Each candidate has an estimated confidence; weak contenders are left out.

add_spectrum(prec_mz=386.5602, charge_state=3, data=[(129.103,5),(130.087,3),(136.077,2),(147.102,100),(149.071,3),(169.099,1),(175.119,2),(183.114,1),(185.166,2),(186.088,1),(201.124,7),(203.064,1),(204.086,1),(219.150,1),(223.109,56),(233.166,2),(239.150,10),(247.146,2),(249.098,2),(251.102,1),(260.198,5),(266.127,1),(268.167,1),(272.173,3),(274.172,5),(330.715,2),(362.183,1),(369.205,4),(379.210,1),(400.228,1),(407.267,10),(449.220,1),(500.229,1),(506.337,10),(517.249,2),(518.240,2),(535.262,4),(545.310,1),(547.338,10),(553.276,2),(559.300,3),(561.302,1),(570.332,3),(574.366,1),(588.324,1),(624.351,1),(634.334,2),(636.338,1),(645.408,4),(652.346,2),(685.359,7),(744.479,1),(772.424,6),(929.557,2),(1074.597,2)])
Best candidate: QHLSSVVFIK
ID confidence: 90%
PTMs: none | Molecular formula: C54H88N14O14 | Precursor mass error: -1.4 ppm | Explained intensity: 17% | Backbone bonds with an ion: 6 of 9 | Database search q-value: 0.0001 | From protein: Eukaryotic translation elongation factor 1 epsilon-1 (EEF1E1, O43324) | Location: 157-166 | Residues the ladder does not order: Q1-H2, I9-K10
Peak labels: 129.10 y_1-H2O; 130.09 y_1-NH3; 249.10 b_2-NH3; 260.20 y_2; 266.13 b_2; 362.18 b_3-NH3; 379.21 b_3; 407.27 y_3; 449.22 b_4-NH3; 506.34 y_4; 535.26 b_5-H2O; 553.28 b_5; 624.35 a_6; 634.33 b_6-H2O; 652.35 b_6

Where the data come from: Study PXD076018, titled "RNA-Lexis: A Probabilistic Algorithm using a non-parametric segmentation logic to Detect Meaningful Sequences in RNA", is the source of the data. The sample derives from Homo sapiens. Proteins were digested with trypsin. Acquisition was done on Orbitrap Exploris 480. Processing: isotope clusters collapsed and converted to charge 1; other peaks left as measured.